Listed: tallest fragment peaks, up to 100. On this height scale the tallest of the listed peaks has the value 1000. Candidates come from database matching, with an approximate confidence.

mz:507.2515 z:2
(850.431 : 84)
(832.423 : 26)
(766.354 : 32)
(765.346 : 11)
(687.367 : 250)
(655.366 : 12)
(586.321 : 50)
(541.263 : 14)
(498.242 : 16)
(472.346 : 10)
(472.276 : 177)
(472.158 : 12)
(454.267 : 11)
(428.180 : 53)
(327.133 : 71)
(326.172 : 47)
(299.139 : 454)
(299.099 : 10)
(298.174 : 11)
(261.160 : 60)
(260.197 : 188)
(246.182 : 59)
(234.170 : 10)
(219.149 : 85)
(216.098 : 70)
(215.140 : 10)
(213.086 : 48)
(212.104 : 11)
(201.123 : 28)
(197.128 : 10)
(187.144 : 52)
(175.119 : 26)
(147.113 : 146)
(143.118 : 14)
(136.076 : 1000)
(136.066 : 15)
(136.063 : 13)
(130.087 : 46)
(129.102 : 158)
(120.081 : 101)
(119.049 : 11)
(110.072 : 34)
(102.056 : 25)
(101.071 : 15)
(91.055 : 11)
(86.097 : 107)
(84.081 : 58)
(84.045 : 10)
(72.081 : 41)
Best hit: YYTNPDIK, 0.99
Modified residues: none; Calculated mass: 1012.4866 Da; Share of listed intensity explained: 80%; Protein: Tetraspanin (PSYICH_LOCUS15397, A0A9P0GL36); Position in protein: 125-132; Species: Psylliodes chrysocephalus; Order not shown by the fragments: P5-D6
Fragment annotation: [(84.081, "imm K-NH3"), (86.097, "imm L/I"), (129.102, "y1-H2O"), (130.087, "y1-NH3"), (136.076, "imm Y"), (147.113, "y1"), (212.104, "internal NP"), (213.086, "internal PD"), (216.098, "internal TN"), (260.197, "y2"), (299.139, "a2"), (326.172, "internal PDI"), (327.133, "b2"), (428.180, "b3"), (454.267, "y4-H2O"), (472.276, "y4"), (498.242, "parent-H2O²⁺"), (586.321, "y5"), (687.367, "y6"), (832.423, "y7-H2O"), (850.431, "y7")]

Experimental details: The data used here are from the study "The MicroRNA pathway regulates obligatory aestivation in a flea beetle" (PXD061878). Source species: Psylliodes chrysocephalus. The sample: material: whole body, adult females (pool of 4). For digestion, trypsin was used. Precursors were fragmented using HCD; instrument: Q Exactive.